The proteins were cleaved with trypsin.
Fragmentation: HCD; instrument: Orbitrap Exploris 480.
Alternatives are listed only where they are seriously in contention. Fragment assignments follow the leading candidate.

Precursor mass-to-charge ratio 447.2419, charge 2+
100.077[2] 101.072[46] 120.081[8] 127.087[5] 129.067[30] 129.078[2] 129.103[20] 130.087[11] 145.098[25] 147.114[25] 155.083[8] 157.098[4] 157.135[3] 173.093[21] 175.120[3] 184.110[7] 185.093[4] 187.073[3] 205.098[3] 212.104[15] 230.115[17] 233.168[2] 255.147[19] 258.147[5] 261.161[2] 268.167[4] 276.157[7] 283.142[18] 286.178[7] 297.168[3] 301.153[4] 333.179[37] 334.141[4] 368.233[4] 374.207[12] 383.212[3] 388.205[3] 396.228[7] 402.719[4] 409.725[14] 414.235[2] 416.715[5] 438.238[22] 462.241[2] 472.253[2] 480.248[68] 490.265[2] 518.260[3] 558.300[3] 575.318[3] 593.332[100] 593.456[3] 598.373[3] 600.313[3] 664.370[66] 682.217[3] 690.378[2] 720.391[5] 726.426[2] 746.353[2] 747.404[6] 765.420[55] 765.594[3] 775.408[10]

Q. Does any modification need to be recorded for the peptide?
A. None to report.

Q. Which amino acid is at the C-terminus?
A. K, that is, lysine.

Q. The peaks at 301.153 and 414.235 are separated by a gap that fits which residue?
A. gap=113.082; residue=leucine or isoleucine (L/I); residue mass=113.084

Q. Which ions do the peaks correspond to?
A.
| m/z | ion |
|---|---|
| 147.114 | y1 +K |
| 276.157 | y2 +E |
| 333.179 | y3 +G |
| 480.248 | y4 +F |
| 593.332 | y5 +L |
| 297.168 | y5^2 |
| 664.370 | y6 +A |
| 765.420 | y7 +T |
| 383.212 | y7^2 |
| 129.067 | b2 +GA |
| 230.115 | b3 +T |
| 301.153 | b4 +A |
| 414.235 | b5 +L |
| 129.103 | y1-18 |
| 130.087 | y1-17 |
| 258.147 | y2-18 |
| 462.241 | y4-18 |
| 575.318 | y5-18 |
| 747.404 | y7-18 |
| 374.207 | y7-18^2 |
| 409.725 | y8-18^2 |
| 212.104 | b3-18 |
| 283.142 | b4-18 |
| 396.228 | b5-18 |
| 600.313 | b7-18 |
| 101.072 | a2 |
| 438.238 | prec-18^2 |
| 145.098 | internal-AT-28 |
| 155.083 | internal-AT-18 |
| 173.093 | internal-AT |
| 187.073 | internal-GE |
| 205.098 | internal-FG |
| 233.168 | internal-LF-28 |
| 261.161 | internal-LF |
| 268.167 | internal-TAL-18 |
| 286.178 | internal-TAL |
| 334.141 | internal-FGE |
| 120.081 | immonium F |

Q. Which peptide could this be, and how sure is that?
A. GATALFGEK
Est. probability: 0.99
Alternative assignments: none

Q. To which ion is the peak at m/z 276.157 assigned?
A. The annotation at m/z 276.157 is y2, which stands for the last 2 residues (EK), charge 1+.